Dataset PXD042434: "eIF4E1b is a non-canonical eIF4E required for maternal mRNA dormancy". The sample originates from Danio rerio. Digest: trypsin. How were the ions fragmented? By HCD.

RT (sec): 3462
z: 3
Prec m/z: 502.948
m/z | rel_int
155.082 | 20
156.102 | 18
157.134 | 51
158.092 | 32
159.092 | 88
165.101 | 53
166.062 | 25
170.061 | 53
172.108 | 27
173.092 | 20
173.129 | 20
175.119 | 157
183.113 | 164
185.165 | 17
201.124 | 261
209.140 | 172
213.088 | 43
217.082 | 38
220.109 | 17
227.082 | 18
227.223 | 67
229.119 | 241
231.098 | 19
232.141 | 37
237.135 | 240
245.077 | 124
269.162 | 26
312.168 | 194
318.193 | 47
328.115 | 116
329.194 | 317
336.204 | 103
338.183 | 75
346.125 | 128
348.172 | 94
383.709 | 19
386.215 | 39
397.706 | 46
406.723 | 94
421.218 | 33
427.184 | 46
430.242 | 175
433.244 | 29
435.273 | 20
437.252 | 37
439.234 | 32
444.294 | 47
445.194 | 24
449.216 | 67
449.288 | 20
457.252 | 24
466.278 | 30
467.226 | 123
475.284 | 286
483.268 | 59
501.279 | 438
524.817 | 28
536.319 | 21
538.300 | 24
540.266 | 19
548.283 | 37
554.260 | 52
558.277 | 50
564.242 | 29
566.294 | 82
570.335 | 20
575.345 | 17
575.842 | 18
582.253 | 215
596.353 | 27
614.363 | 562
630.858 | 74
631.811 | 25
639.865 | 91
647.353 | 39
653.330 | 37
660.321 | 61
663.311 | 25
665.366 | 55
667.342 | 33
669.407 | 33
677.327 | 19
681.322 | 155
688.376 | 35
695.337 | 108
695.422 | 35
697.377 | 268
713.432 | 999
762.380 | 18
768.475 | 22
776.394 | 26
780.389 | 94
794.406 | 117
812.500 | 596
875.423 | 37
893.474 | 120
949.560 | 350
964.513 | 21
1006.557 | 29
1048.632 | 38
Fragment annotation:
155.082,int(PG)
158.092,y1-NH3
165.101,y3^2+
173.092,int(AT)
175.119,y1
201.124,a2
209.140,int(VH-CO)
213.088,int(ET-H2O)
217.082,int(DE-CO)
229.119,b2
231.098,int(ET)
232.141,y2
237.135,int(VH)
245.077,int(DE)
312.168,y3-NH3
328.115,int(DET-H2O)
329.194,y3
336.204,int(VHV)
338.183,int(TVH)
346.125,int(DET)
348.172,b6^2+
397.706,b7^2+
430.242,y4
435.273,int(VHVV)
437.252,int(TVHV)
445.194,int(DETV)
449.288,int(HVVI)
466.278,y9-H2O^2+
467.226,int(ETVH)
475.284,y9^2+
483.268,y5-H2O
501.279,y5
524.817,y10^2+
540.266,b5-H2O
558.277,b5
575.345,y11^2+
575.842,y11^2+ isotope
596.353,y6-H2O
614.363,y6
630.858,y12-H2O^2+
639.865,y12^2+
667.342,a6
677.327,b6-H2O
688.376,y13-H2O^2+
695.337,b6
695.422,y7-H2O
697.377,y13^2+
713.432,y7
776.394,b7-H2O
794.406,b7
812.500,y8
893.474,b8
949.560,y9
1006.557,b9
1048.632,y10
Suggested sequence: LDETVHVVIATPGR, very strong, 99%
Explained intensity: 77%; Backbone bonds with an ion: 13 of 13; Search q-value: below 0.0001; Protein match: Probable ATP-dependent RNA helicase DDX6 (ddx6, A0AC58HUN9); Taxon: Danio rerio; Measured neutral mass: 1505.822 Da